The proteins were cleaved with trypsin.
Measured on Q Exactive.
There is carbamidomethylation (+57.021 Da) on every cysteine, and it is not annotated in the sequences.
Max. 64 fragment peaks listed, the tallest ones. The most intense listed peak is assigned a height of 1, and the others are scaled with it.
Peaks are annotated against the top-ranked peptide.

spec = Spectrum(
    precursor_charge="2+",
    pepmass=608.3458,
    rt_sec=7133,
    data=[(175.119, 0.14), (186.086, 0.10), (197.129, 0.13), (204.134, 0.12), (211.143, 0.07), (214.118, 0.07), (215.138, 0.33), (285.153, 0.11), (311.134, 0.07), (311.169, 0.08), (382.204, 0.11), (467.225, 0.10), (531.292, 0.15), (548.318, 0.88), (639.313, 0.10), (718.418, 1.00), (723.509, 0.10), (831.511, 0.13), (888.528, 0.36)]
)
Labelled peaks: y6 = 718.418, y4 = 548.318, y8 = 888.528, y4-NH3 = 531.292, y1 = 175.119, y7 = 831.511, internal NGL = 285.153, internal AN = 186.086, b3 = 214.118, b4-NH3 = 311.134, internal IP = 211.143
ID: AAANGLGIPLYR (possible, 60%); AAANGLGLPLYR (possible, 40%)
The I/L forms fit the peaks equally well.